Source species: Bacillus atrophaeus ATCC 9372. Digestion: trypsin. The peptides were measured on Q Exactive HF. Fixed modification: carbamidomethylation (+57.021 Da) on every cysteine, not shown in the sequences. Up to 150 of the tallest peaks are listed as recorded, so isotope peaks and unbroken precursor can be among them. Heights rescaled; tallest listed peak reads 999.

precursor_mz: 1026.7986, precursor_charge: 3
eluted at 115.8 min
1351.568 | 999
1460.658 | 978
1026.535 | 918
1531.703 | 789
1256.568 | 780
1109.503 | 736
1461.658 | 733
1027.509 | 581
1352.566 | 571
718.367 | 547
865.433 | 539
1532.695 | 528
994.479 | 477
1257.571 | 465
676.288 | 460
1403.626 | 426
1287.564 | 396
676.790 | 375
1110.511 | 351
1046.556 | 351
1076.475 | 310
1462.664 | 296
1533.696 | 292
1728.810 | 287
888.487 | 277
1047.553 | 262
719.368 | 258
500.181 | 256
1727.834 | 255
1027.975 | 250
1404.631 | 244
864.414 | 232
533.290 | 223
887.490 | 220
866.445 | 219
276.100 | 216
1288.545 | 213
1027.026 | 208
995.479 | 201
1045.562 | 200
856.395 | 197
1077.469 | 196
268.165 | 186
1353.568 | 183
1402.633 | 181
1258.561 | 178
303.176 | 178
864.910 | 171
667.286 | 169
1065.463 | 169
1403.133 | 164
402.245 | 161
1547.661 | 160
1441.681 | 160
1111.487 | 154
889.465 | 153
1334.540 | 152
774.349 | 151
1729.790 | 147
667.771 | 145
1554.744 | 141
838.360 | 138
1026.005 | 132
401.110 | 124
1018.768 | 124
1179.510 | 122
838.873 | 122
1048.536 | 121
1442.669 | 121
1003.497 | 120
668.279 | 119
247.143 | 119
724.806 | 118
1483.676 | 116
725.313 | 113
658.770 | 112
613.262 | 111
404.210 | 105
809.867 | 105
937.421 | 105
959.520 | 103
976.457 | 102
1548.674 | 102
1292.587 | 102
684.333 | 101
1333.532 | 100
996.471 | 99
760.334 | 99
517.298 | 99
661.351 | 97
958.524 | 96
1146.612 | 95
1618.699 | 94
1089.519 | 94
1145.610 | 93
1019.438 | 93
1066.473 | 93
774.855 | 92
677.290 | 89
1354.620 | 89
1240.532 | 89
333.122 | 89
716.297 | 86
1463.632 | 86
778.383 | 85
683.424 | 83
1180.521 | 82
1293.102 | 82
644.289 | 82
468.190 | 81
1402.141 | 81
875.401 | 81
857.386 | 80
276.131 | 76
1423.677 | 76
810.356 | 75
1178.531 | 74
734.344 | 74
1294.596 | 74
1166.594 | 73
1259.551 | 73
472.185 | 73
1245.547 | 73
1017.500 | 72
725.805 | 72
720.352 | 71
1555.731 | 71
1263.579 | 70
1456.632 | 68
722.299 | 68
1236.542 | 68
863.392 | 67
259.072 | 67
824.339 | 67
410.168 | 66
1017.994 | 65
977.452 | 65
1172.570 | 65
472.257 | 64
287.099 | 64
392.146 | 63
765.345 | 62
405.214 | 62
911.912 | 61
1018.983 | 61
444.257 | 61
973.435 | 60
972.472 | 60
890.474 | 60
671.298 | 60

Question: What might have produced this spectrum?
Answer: M(ox)QGYGDRIQNGDPVAGFFDEFGQMVQR (99%)

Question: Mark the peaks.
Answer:
259.072 b2-NH3+
268.165 int. PVA
276.100 b2+
276.131 int. AGF
287.099 int. NGD
303.176 y2+
333.122 b3+
392.146 int. FDE
402.245 y3+
410.168 int. FFD
472.257 int. PVAGF
533.290 y4+
661.351 y5+
667.286 b12-H2O++
667.771 b12-NH3++
676.288 b12++
676.790 b12++ 13C
677.290 b12++ 13C2
716.297 b13-NH3++
718.367 y6+
719.368 y6+ 13C
724.806 b13++
725.313 b13++ 13C
760.334 b7-CH4SO+
765.345 b14-H2O++
774.349 b14++
774.855 b14++ 13C
809.867 b15++
824.339 b7+
864.414 y15++
864.910 y15++ 13C
865.433 y7+
911.912 b17++
937.421 b8+
976.457 y8-H2O+
977.452 y8-H2O+ 13C
994.479 y8+
995.479 y8+ 13C
1065.463 b9+
1066.473 b9+ 13C
1109.503 y9+
1110.511 y9+ 13C
1179.510 b10+
1180.521 b10+ 13C
1236.542 b11+
1256.568 y10+
1257.571 y10+ 13C
1263.579 y22++
1287.564 b12-CH4SO+
1333.532 b12-H2O+
1334.540 b12-NH3+
1351.568 b12+
1352.566 b12+ 13C
1353.568 b12+ 13C2
1402.141 y25++
1402.633 y25++ 13C
1403.133 y25++ 13C2
1403.626 y11+
1404.631 y11+ 13C
1460.658 y12+
1461.658 y12+ 13C
1462.664 y12+ 13C2
1531.703 y13+
1532.695 y13+ 13C
1533.696 y13+ 13C2
1547.661 b14+
1548.674 b14+ 13C
1618.699 b15+
1727.834 y15+

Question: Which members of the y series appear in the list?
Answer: y2, y3, y4, y5, y6, y7, y8, y9, y10, y11, y12, y13, y15, y22 and y25.

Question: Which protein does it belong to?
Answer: Lipoprotein (BATR1942_02175, A0ABN3Z653), residues 162 to 188.

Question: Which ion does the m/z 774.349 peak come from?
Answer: m/z 774.349 = b14++; the first 14 residues (MQGYGDRIQNGDPV), charge 2+.

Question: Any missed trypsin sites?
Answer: Uncut after R7; total 1.